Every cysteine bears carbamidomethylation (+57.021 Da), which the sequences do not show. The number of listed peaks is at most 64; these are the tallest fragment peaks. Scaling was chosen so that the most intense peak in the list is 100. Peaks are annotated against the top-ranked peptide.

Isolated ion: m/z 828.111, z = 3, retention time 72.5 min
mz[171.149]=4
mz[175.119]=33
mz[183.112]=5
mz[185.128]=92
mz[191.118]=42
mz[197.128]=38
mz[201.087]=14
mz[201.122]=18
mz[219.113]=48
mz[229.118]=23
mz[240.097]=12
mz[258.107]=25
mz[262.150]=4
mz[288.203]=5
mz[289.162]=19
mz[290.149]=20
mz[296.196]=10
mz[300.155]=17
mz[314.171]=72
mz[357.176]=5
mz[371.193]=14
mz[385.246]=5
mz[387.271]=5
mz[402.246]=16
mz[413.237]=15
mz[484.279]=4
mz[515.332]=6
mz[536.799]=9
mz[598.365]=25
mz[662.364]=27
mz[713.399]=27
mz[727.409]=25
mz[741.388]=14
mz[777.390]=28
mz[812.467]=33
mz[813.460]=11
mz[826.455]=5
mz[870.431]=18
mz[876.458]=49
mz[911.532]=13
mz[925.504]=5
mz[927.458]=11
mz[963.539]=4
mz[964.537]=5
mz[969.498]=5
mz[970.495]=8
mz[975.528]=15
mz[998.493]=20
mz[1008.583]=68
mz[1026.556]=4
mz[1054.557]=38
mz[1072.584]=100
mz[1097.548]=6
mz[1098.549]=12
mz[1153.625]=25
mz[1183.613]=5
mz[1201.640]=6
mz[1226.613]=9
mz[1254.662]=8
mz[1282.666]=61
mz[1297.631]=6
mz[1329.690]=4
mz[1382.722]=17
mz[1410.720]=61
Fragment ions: y1 +R at 175.119, y2 +N at 289.162, y3 +I at 402.246, y4 +I at 515.332, y5 +M(+15.99) at 662.364, y6 +D at 777.390, y7 +V at 876.458, y8 +V at 975.528, y9 +P at 1072.584, y9++ at 536.799, y11 +EQ at 1329.690, b2 +IA at 185.128, b3 +E at 314.171, b4 +V at 413.237, b5 +A at 484.279, b8 +ADR at 826.455, b9 +V at 925.504, b10 +E at 1054.557, b11 +V at 1153.625, b12 +E at 1282.666, b13 +Q at 1410.720, y5-CH4SO at 598.365, y6-CH4SO at 713.399, y7-CH4SO at 812.467, y8-CH4SO at 911.532, y9-CH4SO at 1008.583, y10-NH3 at 1183.613, a4 at 385.246, a10 at 1026.556, a12 at 1254.662, a13 at 1382.722, internal-PV at 197.128, internal-AE at 201.087, internal-EV-CO at 201.122, internal-EV at 229.118, internal-EQ-H2O at 240.097, internal-EQ at 258.107, internal-PVV at 296.196, internal-AEV at 300.155, internal-VEQ at 357.176, internal-AEVA at 371.193
Best match: IAEVAADRVEVEQPVVDM(+15.99)IINR
Certainty: 0.90
Could also be: none
PTMs: oxidation on M18; Formula: C106H180N30O36S; Theoretical neutral mass: 2481.2897 Da; Bonds covered: 18 of 21; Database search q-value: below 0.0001; Order taken from the database: I1-A2, A6-R8
Probable co-eluting peptide: AFAADVDVVTFDHEHVPQDVLR (3+), giving b2 at 219.113, y2 at 288.203, b3 at 290.149, y3 at 387.271, y6 at 727.409, y8 at 963.539

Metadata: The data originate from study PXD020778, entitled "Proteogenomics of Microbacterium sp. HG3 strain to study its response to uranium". Species of origin: Microbacterium sp. Digested with trypsin. Spectra from Q Exactive HF.